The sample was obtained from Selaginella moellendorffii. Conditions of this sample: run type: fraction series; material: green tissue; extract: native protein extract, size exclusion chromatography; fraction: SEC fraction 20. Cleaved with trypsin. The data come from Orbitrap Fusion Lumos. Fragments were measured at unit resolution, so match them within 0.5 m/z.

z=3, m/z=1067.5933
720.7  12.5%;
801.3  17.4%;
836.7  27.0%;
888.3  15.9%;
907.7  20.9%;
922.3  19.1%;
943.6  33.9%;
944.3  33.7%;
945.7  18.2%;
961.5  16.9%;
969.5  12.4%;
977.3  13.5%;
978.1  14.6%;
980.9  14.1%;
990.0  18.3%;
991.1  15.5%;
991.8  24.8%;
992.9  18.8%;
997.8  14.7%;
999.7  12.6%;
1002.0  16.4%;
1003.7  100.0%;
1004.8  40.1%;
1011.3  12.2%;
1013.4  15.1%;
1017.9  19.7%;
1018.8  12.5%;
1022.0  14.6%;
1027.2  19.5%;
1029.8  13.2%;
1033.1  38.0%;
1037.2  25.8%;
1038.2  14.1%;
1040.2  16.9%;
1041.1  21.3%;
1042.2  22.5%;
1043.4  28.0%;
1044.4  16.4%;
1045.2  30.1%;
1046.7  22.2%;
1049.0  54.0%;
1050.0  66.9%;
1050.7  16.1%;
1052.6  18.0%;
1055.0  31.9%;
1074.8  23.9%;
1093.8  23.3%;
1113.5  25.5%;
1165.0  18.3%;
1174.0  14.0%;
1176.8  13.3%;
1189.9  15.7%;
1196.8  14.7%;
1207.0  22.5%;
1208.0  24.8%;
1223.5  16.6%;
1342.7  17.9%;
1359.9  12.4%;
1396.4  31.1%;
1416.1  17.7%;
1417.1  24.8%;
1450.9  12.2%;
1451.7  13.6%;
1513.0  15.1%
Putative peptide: none found
Neutral mass: 3199.758 Da